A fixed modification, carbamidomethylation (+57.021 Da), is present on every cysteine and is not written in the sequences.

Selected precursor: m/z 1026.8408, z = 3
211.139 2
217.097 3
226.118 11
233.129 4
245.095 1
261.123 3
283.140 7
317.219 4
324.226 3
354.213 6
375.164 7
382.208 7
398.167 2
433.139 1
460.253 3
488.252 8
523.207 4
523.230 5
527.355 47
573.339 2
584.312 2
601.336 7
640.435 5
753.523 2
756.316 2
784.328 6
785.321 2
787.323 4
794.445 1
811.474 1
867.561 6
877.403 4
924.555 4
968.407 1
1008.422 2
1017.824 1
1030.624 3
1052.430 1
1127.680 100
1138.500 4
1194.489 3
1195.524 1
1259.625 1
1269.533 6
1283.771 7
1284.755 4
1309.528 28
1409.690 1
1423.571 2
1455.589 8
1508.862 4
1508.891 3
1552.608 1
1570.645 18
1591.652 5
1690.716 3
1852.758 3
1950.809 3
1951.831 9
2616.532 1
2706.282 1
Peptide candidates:
#1 FNPCGAHPSGIMGEDPQGVPYNLLPLLGK (confidence 99%)
PTMs: only the fixed ones; Precursor mass error: -3.2 ppm; Share of listed intensity explained: 82%; From protein: UDP-glucose 4-epimerase (SMACR_01166, A0A8S8ZHJ5); Protein's organism: Sordaria macrospora; Cleavage: one end was not made by the enzyme
Assignments:
317.219	y3
527.355	y5
640.435	y6
753.523	y7
867.561	y8
1030.624	y9
1127.680	y10
1283.771	y12
1508.891	y14
784.328	b7
968.407	b9
1138.500	b11
1269.533	b12
1455.589	b14
1570.645	b15
1852.758	b18
1951.831	b19
245.095	b2-NH3
1309.528	b13-NH3
1552.608	b15-H2O
226.118	internal-PQ
233.129	internal-PY-CO
261.123	internal-PY
283.140	internal-PQG
324.226	internal-LLP
375.164	internal-PYN
382.208	internal-PQGV
398.167	internal-DPQG
433.139	internal-MGED
488.252	internal-PYNL
523.207	internal-PCGAH
601.336	internal-PYNLL

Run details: Species of origin: Sordaria macrospora. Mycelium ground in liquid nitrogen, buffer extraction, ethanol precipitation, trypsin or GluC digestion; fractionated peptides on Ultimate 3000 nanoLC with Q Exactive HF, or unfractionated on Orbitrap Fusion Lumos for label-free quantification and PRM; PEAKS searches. The sample: strain: R19027 (wild type); genotype: wild type; genome: PRJNA391581; material: mycelium; time: 7 days; medium: BMM liquid medium; method: trypsin digestion, pH 8. Peptides were produced with trypsin as the protease.